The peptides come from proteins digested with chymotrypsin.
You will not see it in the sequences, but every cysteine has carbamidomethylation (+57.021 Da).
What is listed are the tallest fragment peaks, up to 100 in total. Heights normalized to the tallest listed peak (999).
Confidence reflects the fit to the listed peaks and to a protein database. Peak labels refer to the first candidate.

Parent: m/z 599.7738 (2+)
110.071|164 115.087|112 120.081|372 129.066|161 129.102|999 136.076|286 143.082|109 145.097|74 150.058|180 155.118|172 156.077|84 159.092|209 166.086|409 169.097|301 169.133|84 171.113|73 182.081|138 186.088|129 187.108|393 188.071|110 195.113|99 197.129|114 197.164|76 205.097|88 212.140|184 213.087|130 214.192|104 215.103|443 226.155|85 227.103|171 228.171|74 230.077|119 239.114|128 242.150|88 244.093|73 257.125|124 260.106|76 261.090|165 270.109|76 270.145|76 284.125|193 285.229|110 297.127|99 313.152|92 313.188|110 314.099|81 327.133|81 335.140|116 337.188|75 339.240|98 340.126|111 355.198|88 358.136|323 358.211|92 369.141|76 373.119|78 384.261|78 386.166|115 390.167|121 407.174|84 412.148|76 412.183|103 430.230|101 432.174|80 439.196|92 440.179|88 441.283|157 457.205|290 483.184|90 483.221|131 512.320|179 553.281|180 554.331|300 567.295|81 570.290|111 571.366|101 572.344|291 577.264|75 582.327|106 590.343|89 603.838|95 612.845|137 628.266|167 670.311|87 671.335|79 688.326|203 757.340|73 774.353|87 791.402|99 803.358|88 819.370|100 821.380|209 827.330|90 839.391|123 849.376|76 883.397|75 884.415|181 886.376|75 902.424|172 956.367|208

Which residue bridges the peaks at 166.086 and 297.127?
Here the gap is 131.041, a match for methionine (M) with its residue mass of 131.040.

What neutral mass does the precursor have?
1197.533 Da. Working: subtract the proton mass 1.00728 from the m/z, then multiply by 2.

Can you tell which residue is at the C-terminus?
Phenylalanine (F)

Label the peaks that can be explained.
166.09 [y1 +F], 297.13 [y2 +M], 553.28 [y4 +KQ], 883.40 [y7 +DNT], 215.10 [b2 +VD], 902.42 [b8], 407.17 [y3-H2O], 757.34 [b7-NH3], 884.42 [b8-H2O], 187.11 [a2], 120.08 [Imm-F]

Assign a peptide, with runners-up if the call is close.
VDTDNTKQMF
Confidence: confident
Not ruled out: -